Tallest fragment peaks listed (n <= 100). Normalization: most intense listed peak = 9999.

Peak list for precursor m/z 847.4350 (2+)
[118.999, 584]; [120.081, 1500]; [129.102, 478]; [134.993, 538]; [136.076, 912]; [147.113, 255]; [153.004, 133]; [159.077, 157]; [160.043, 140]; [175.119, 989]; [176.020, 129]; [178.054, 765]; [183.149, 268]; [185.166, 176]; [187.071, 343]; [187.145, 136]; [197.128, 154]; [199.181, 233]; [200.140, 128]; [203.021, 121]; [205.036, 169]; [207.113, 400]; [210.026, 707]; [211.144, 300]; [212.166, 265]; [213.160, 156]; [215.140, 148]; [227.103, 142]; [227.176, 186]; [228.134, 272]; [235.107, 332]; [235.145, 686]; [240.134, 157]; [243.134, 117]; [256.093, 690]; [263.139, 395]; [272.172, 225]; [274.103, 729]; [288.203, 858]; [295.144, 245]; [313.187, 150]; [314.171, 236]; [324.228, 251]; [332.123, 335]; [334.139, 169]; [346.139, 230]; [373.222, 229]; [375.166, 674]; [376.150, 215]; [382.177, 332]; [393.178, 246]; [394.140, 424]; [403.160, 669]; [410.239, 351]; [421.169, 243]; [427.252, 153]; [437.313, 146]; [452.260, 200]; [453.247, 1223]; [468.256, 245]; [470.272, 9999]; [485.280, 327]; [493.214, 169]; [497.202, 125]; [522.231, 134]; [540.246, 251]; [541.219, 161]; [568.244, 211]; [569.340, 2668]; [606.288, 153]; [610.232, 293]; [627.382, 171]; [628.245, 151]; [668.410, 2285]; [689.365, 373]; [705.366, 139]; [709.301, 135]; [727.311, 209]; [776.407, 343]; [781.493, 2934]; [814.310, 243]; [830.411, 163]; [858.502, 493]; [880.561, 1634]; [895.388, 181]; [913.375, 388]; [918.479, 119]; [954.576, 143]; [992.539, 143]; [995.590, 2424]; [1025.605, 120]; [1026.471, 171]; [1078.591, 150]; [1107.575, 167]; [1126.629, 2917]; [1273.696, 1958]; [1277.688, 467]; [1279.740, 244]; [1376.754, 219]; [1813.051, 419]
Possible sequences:
1. ADSFFMDVLVVPPTR	confident, 99%
Modified residues: none | Chemical formula: C78H120N18O22S | Precursor mass error: +0.5 ppm | Bonds covered: 12 of 14 | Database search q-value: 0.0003 | Protein: DNA-directed RNA polymerase I subunit RPA190 (RPA190, P10964) | Position in protein: 352-366 | Taxon: Saccharomyces cerevisiae | Measured neutral mass: 1692.855 Da
Assignments:
- 175.119: y1
- 373.222: y3
- 470.272: y4
- 569.340: y5
- 668.410: y6
- 781.493: y7
- 880.561: y8
- 995.590: y9
- 1126.629: y10
- 1273.696: y11
- 187.071: b2
- 274.103: b3
- 421.169: b4
- 568.244: b5
- 814.310: b7
- 913.375: b8
- 452.260: y4-H2O
- 453.247: y4-NH3
- 256.093: b3-H2O
- 403.160: b4-H2O
- 159.077: a2
- 393.178: a4
- 540.246: a5
- 185.166: internal VL-CO
- 197.128: internal VP
- 207.113: internal SF-CO
- 213.160: internal VL
- 235.107: internal SF
- 295.144: internal FF
- 382.177: internal SFF
- 394.140: internal FMD
- 427.252: internal DVLV
- 493.214: internal FMDV
- 497.202: internal DSFF
- 120.081: imm(F)

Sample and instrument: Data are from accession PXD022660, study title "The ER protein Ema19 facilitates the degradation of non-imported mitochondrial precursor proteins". The study's record names Chlamydomonas reinhardtii and Saccharomyces cerevisiae. Sample conditions: material: cell lysate; medium: full medium with 2% glucose; extract: GFP-Trap co-immunoprecipitation, on-bead tryptic digest. Proteins were proteolysed with trypsin. Instrument for these spectra: Q Exactive HF. Fragment peaks have been charge-reduced to 1+ wherever their charge could be determined.